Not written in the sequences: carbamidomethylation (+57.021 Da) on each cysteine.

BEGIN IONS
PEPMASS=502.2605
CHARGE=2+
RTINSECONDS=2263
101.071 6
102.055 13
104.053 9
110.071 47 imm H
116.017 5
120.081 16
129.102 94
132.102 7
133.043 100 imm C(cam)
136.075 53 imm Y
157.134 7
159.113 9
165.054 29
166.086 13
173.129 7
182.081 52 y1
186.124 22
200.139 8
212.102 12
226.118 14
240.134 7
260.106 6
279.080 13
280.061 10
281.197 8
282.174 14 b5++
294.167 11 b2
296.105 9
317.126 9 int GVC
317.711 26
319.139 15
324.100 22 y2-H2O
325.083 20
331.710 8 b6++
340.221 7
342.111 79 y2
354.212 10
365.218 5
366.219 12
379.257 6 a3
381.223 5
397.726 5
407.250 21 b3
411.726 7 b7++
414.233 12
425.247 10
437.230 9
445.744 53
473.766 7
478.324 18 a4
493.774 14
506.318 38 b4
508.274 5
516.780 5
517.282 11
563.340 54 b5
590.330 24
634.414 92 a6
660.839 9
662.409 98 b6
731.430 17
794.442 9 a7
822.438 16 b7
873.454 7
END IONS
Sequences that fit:
- RHLVGVCY (confident)
Mods: only the fixed ones; Molecular formula: C44H70N14O11S; Calculated monoisotopic mass: 1002.5069 Da; Explained intensity: 55%; Cleavages seen: 6 of 7; Protein match: Cytochrome c1, heme protein, mitochondrial (CYC1, P08574); Residues: 133-140; Neutral mass: 1002.506 Da; Residues whose order the peaks leave open: R1-H2

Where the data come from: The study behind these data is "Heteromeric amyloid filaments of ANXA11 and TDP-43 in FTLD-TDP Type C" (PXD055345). Organism(s): Homo sapiens. The sample: material: prefrontal cortex, sarkosyl-insoluble filament extract; clinical group: FTLD-TDP type C; extract: sarkosyl-insoluble, chymotrypsin digest; fraction: 4. The protein sample was treated with chymotrypsin for digestion. Measured on Q Exactive Plus (HCD).